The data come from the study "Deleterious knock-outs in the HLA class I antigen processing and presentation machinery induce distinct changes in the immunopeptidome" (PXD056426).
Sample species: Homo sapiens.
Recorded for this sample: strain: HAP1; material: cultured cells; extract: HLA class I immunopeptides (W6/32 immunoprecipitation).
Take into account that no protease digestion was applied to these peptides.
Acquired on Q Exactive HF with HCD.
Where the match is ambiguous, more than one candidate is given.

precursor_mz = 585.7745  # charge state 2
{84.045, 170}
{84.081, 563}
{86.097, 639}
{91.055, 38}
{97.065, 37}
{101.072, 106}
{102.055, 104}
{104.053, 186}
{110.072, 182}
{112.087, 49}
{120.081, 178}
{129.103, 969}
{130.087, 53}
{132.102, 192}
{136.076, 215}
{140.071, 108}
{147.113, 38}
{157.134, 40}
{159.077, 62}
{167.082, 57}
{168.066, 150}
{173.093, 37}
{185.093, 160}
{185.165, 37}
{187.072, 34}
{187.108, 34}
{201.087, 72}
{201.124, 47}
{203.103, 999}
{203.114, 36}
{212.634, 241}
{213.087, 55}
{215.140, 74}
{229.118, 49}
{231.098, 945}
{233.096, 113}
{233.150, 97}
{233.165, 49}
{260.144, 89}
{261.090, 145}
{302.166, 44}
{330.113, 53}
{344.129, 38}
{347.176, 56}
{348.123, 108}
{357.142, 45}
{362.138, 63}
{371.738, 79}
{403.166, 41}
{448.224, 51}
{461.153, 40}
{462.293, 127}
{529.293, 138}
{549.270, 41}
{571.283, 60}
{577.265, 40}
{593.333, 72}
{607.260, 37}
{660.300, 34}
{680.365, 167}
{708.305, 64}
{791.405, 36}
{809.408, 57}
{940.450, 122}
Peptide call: TEMESMKTTL
Reliability: near certain, 99%
Competing matches: none found
Molecular formula: C47H83N11O19S2
Matched intensity: 59%
Cleavages seen: 7 of 9
Protein match: Protein Spindly (SPDL1, Q96EA4)
Precursor neutral mass: 1169.534 Da
Order not shown by the fragments: T1-E2, K7-T8
Fragment matches: 203.103 (a2), 231.098 (b2), 86.097 (L/I immonium), 84.081 (K-17 immonium), 132.102 (y1), 104.053 (M immonium), 84.045 (E-18 immonium), 680.365 (y6), 261.090 (EM internal), 462.293 (y4), 940.450 (y8), 233.096 (EM-28 internal), 348.123 (MES internal), 102.055 (E immonium), 233.150 (y2), 260.144 (MK internal), 215.140 (y2-18), 593.333 (y5), 362.138 (b3), 809.408 (y7), 347.176 (SMK internal), 213.087 (b2-18), 330.113 (MES-18 internal), 448.224 (SMKT internal), 577.265 (precursor-17(2+)), 344.129 (b3-18), 791.405 (y7-18)